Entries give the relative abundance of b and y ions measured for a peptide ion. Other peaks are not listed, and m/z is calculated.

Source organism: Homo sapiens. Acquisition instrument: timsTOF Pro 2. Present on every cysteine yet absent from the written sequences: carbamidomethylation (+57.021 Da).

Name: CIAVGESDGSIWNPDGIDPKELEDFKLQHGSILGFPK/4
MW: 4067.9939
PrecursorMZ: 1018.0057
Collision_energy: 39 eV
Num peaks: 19
274.122 737 b2
345.159 753 b3
444.228 868 b4
501.249 180 b5
630.292 426 b6
717.324 344 b7
736.425 868 y13^2
832.351 344 b8
976.404 753 b10
1089.488 393 b11
1092.097 655 y19^2
1149.610 901 y20^2
1196.679 557 y11
1234.663 999 y22^2
1275.567 328 b12
1299.587 180 b24^2
1340.703 164 y24^2
1389.610 475 b13
1397.724 164 y25^2

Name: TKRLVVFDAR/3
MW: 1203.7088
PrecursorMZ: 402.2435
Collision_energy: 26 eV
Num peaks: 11
246.156 691 y2
361.183 999 y3
386.251 244 b3
488.290 425 y8^2
499.335 383 b4
508.251 595 y4
552.338 468 y9^2
598.404 946 b5
607.320 138 y5
697.472 128 b6
706.388 106 y6

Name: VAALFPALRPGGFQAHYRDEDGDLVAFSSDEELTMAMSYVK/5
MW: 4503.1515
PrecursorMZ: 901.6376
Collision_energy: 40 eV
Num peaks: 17
242.150 383 b3
246.181 434 y2
355.234 262 b4
409.245 101 y3
465.725 101 y8^2
496.277 565 y4
502.302 494 b5
627.317 202 y5
698.354 999 y6
829.395 222 y7
930.442 515 y8
1156.582 111 b21^2
1172.569 636 y10
1299.148 101 b24^2
1384.201 222 b26^2
1504.668 394 y26^2
1590.703 363 y14

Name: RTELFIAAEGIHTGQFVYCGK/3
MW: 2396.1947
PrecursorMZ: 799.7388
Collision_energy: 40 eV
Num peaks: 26
364.165 254 y3
387.199 100 b3
416.240 209 b7^2
527.228 999 y4
544.790 191 b10^2
598.779 518 y10^2
626.297 209 y5
647.351 645 b5
669.862 227 b12^2
683.832 409 y12^2
720.386 381 b13^2
748.896 363 b14^2
760.435 254 b6
773.365 91 y6
783.872 481 y14^2
812.926 227 b15^2
831.472 182 b7
886.460 209 b16^2
935.994 472 b17^2
958.445 454 y8
1031.552 309 b9
1059.493 118 y9
1088.573 599 b10
1196.552 100 y10
1201.658 191 b11
1366.657 200 y12

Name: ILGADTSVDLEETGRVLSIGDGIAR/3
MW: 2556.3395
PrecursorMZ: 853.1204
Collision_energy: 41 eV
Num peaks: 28
284.197 999 b3
355.234 89 b4
416.262 722 y4
470.261 589 b5
571.309 419 b6
588.310 714 y6
607.354 205 y12^2
657.878 312 y13^2
701.394 339 y7
722.399 455 y14^2
786.921 223 y15^2
843.463 598 y16^2
872.436 375 b9
900.976 321 y17^2
901.510 321 y9
928.984 392 b18^2
950.510 553 y18^2
985.520 98 b10
985.526 187 b19^2
994.026 330 y19^2
1000.579 98 y10
1044.550 321 y20^2
1102.064 526 y21^2
1137.582 277 y22^2
1166.093 955 y23^2
1222.635 490 y24^2
1314.749 89 y13
1572.834 89 y15

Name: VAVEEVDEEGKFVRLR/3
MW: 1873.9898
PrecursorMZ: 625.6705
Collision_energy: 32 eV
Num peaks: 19
270.181 266 b3
272.190 67 y4^2
288.203 248 y2
399.224 157 b4
438.282 388 y7^2
502.804 157 y8^2
528.266 194 b5
567.325 999 y9^2
624.838 327 y10^2
674.373 957 y11^2
690.441 127 y5
738.894 654 y12^2
794.404 67 b14^2
803.415 345 y13^2
852.949 823 y14^2
875.557 67 y7
888.468 442 y15^2
1133.643 73 y9
1431.700 182 b13

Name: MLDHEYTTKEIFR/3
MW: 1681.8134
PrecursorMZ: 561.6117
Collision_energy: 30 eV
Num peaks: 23
322.187 163 y2
346.708 377 y5^2
397.232 276 y6^2
435.271 993 y3
447.756 170 y7^2
497.218 201 b4
529.287 276 y8^2
560.261 377 b9^2
564.314 999 y4
593.809 170 y9^2
624.782 276 b10^2
626.260 220 b5
662.338 270 y10^2
692.409 339 y5
719.852 151 y11^2
776.394 176 y12^2
789.324 245 b6
793.457 69 y6
890.371 138 b7
894.504 189 y7
991.419 377 b8
1057.568 270 y8
1186.610 63 y9

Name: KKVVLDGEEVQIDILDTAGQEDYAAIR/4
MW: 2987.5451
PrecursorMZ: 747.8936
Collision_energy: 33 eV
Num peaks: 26
257.197 550 b2
288.203 247 y2
342.226 236 b6^2
354.687 326 y6^2
356.266 337 b3
359.240 460 y3
430.277 270 y4
499.779 427 b9^2
511.749 157 y9^2
549.314 326 b10^2
593.341 999 y5
613.343 225 b11^2
683.445 370 b6
708.367 337 y6
727.398 112 b13^2
783.940 370 b14^2
837.410 618 y7
840.483 685 b15^2
897.996 337 b16^2
946.473 606 y17^2
948.520 584 b17^2
965.469 348 y8
984.038 584 b18^2
998.552 135 b9
1022.490 618 y9
1225.679 112 b11

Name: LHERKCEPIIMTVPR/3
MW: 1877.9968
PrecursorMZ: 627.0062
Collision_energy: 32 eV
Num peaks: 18
251.150 516 b2
332.698 642 b5^2
412.713 182 b6^2
472.288 103 y4
477.235 698 b7^2
525.761 428 b8^2
536.294 103 b4
582.303 491 b9^2
603.328 999 y5
638.845 135 b10^2
716.412 753 y6
804.423 531 b13^2
814.934 523 y13^2
829.496 476 y7
883.464 262 y14^2
926.549 95 y8
953.462 87 b7
1163.599 293 b9

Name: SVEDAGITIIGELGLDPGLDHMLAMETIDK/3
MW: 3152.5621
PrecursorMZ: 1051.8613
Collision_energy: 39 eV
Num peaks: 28
316.150 505 b3
431.177 685 b4
502.214 326 b5
559.236 730 b6
605.314 135 y5
672.320 819 b7
773.368 292 b8
785.884 887 y14^2
807.392 438 y7
886.452 314 b9
928.450 348 y17^2
984.992 404 y18^2
999.536 270 b10
1049.513 112 y19^2
1051.516 707 y9
1056.557 258 b11
1078.024 404 y20^2
1134.566 415 y21^2
1191.108 292 y22^2
1209.615 449 b24^2
1241.632 999 y23^2
1298.174 270 y24^2
1298.684 146 b13
1326.685 135 y25^2
1355.705 236 b14
1362.203 123 y26^2
1419.717 112 y27^2
1473.708 236 y13